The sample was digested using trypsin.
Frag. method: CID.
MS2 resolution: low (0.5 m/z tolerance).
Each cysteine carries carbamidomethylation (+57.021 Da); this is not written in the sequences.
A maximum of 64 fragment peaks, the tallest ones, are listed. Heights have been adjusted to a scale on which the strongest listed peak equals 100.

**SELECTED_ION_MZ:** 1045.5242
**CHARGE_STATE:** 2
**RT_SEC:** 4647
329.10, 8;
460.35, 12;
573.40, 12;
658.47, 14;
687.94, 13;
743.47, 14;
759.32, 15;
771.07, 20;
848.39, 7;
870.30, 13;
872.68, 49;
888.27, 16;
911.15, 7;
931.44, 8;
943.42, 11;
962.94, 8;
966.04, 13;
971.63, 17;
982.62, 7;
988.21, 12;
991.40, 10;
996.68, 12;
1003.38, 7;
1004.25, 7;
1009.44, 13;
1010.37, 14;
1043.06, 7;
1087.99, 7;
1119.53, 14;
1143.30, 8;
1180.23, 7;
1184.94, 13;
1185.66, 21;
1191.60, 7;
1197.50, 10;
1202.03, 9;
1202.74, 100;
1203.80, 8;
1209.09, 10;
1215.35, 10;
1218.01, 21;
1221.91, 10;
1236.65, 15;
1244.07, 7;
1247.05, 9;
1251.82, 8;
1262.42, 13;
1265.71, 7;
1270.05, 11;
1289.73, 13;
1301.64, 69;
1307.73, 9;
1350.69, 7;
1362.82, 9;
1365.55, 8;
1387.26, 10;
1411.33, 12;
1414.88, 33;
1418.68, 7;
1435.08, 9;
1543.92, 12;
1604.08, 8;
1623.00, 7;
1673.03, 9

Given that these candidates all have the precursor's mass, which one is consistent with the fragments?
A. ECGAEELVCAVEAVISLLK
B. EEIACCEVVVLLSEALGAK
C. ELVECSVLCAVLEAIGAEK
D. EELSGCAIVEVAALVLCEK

A, ECGAEELVCAVEAVISLLK.

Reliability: very high, 99%
Labelled peaks:
b3-H2O	329.10
y4	460.35
y5	573.40
y7	743.47
b8-H2O	870.30
y8 or y16++	872.68
b8	888.27
y9	971.63
b10	1119.53
y11-NH3	1185.66
y11	1202.74
y11 isotope	1203.80
y12	1301.64
y13	1414.88
b13	1418.68
y14	1543.92
y15	1673.03